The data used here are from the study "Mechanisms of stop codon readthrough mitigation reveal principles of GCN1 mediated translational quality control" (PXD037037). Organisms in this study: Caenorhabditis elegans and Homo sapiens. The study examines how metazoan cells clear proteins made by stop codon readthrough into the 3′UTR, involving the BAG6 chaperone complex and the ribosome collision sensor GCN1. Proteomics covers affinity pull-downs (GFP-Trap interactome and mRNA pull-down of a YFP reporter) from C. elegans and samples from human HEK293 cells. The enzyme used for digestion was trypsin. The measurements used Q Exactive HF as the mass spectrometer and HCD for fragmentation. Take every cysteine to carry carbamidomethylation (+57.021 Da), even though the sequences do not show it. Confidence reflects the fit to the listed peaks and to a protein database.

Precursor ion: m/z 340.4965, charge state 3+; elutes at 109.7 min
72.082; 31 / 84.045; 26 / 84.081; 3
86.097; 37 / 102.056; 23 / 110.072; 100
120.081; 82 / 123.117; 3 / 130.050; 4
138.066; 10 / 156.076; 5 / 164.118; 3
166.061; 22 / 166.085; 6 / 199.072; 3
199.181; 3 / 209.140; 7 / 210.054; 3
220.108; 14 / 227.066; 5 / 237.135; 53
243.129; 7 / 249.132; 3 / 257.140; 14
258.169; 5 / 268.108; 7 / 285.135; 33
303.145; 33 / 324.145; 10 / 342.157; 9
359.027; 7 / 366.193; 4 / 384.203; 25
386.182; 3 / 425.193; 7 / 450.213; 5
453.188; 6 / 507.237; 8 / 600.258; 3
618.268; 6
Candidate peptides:
1. VHFEGFHF, probability 0.99
Mods: none; Chemical formula: C51H62N12O11; Monoisotopic mass: 1018.4661 Da; Intensity explained: 71%; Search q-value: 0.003; Protein match: Galectin (lec-10, G5EBV4); Peptide ends: one end was not made by the enzyme; Order not shown by the fragments: V1-H2
Annotation: 72.082 V immonium; 84.045 E-H2O immonium; 102.056 E immonium; 110.072 H immonium; 120.081 F immonium; 166.085 y1; 209.140 a2; 237.135 b2; 285.135 y2-H2O; 303.145 y2; 342.157 GFH internal; 366.193 b3-H2O; 384.203 b3; 450.213 y3; 507.237 y4; 618.268 y5-H2O